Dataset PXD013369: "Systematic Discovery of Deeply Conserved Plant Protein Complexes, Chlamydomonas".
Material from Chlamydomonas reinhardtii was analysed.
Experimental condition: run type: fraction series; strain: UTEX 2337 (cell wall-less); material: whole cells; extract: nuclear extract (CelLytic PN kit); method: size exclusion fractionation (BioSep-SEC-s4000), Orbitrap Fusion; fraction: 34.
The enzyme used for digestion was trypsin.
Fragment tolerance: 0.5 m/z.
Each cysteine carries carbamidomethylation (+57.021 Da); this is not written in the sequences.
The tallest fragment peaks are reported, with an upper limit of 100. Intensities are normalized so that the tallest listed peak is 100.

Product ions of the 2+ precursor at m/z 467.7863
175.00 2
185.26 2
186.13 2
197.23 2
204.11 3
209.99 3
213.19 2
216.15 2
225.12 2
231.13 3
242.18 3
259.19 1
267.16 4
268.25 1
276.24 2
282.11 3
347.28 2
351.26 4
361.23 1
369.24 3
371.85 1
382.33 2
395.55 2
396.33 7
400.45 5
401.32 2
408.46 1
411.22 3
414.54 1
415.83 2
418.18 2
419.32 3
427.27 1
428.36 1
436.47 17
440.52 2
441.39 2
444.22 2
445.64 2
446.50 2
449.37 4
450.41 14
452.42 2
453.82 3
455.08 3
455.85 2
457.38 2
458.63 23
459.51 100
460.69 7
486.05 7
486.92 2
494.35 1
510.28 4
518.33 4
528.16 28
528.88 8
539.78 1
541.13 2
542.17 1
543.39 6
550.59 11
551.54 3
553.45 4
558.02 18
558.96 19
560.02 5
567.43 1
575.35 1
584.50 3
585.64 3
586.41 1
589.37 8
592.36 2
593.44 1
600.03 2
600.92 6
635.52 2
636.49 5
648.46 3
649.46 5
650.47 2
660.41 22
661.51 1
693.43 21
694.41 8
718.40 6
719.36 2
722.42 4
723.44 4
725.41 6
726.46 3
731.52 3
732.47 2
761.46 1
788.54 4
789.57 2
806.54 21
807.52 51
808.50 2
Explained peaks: 204.11 [y2], 351.26 [y3], 592.36 [y5], 693.43 [y6], 806.54 [y7], 242.18 [b2], 584.50 [b5], 731.52 [b6], 458.63 [parent-H2O^2], 694.41 [y6 iso1]
Sequences that fit:
#1 KLTQLFGK (98%)
Modifications: none | Molecular formula: C44H75N11O11 | Matched intensity: 15% | Source protein: Uncharacterized protein (CHLRE_01g008051v5, A0A2K3E5A2) | Residues: 345-352 | Order not shown by the fragments: Q4-L5, G7-K8